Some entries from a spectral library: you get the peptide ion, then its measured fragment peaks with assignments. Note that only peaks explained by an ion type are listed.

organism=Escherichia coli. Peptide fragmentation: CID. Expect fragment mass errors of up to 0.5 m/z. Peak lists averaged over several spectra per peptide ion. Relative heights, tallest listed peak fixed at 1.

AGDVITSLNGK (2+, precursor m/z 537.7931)
BEGIN PEAKS
#1 204.20 (0.03) = y2
#2 244.10 (0.16) = b3
#3 315.10 (0.21) = a4
#4 318.30 (0.10) = y3
#5 343.20 (0.26) = b4
#6 428.30 (0.16) = a5
#7 431.30 (0.11) = y4
#8 432.40 (0.02) = y4 13C
#9 438.20 (0.05) = b5-H2O
#10 456.30 (0.42) = b5
#11 457.20 (0.07) = b5 13C
#12 500.30 (0.02) = y5-H2O
#13 502.60 (0.09) = y10++
#14 557.30 (0.09) = b6
#15 558.30 (0.03) = b6 13C
#16 601.40 (0.03) = y6-H2O
#17 602.40 (0.03) = y6-NH3
#18 619.30 (1.00) = y6
#19 620.30 (0.28) = y6 13C
#20 714.40 (0.04) = y7-H2O
#21 715.50 (0.04) = y7-NH3
#22 732.50 (0.90) = y7
#23 733.40 (0.29) = y7 13C
#24 739.50 (0.04) = b8-H2O
#25 871.50 (0.03) = b9
END PEAKS
Confidence: 99%

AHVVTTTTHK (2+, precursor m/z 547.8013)
BEGIN PEAKS
#1 209.20 (0.64) = b2
#2 290.20 (0.16) = b3-H2O
#3 308.20 (0.73) = b3
#4 379.30 (0.03) = a4
#5 407.10 (0.13) = b4
#6 486.30 (0.08) = y4
#7 490.20 (0.04) = b5-H2O
#8 508.10 (0.08) = b5
#9 512.40 (0.29) = y9++
#10 538.70 (0.39) = precursor-H2O++
#11 569.20 (0.03) = y5-H2O
#12 587.40 (0.10) = y5
#13 588.30 (0.04) = y5 13C
#14 688.30 (0.44) = y6
#15 689.40 (0.12) = y6 13C
#16 710.40 (0.03) = b7
#17 787.30 (0.97) = y7
#18 793.40 (0.04) = b8-H2O
#19 811.40 (0.03) = b8
#20 868.50 (0.12) = y8-H2O
#21 886.40 (1.00) = y8
#22 887.50 (0.42) = y8 13C
#23 948.50 (0.05) = b9
END PEAKS
Confidence: 99%